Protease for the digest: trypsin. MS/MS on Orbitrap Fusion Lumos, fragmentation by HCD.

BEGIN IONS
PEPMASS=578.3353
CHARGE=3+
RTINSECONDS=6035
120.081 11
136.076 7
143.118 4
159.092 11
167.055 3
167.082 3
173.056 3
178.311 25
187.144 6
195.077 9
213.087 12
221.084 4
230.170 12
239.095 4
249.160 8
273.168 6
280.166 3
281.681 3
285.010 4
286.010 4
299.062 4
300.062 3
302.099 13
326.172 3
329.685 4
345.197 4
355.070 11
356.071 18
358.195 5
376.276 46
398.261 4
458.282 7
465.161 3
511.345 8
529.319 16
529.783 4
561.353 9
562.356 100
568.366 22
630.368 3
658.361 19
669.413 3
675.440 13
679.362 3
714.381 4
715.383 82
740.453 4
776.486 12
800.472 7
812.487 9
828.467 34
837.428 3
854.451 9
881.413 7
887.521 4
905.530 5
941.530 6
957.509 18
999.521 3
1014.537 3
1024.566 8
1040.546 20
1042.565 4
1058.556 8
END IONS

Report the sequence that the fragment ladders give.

The precursor has m/z 578.3353 and charge 3+, which gives a neutral mass of 1731.984 Da.

y series, C-terminal residue first, counted from water plus a proton (19.018):
y1 376.276: +357.258 = K(+229.16)
y2 562.356: +186.080 = W
y3 675.440: +113.084 = L/I
y4 776.486: +101.046 = T
y5 905.530: +129.044 = E
From the final y ion to the full peptide (MH+): 827.46 = an unresolved gap

Beginning at a proton (1.007), read the b ions from the N-terminus:
b1 345.197: +344.190 = D with the terminal +229.16
b2 458.282: +113.085 = L/I
b3 529.319: +71.037 = A
b4 658.361: +129.042 = E
b5 715.383: +57.022 = G
b6 828.467: +113.084 = L/I
b7 957.509: +129.042 = E
b8 1058.556: +101.047 = T
Step from the last b ion to MH+ less water: 656.42 = an unresolved gap

Match: (+229.16)-DIAEGIETLWK(+229.16), calculated mass 1731.981 Da. These steps cannot tell L from I.

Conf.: 0.99
Ion assignments: 159.09 = imm(W), 230.17 = tag ion, 273.17 = y2-NH3^2+, 281.68 = y2^2+, 345.20 = b1, 376.28 = y1, 458.28 = b2, 529.32 = b3, 562.36 = y2, 630.37 = a4, 658.36 = b4, 675.44 = y3, 715.38 = b5, 776.49 = y4, 800.47 = a6, 828.47 = b6, 887.52 = y5-H2O, 905.53 = y5, 957.51 = b7, 1040.55 = b8-H2O, 1058.56 = b8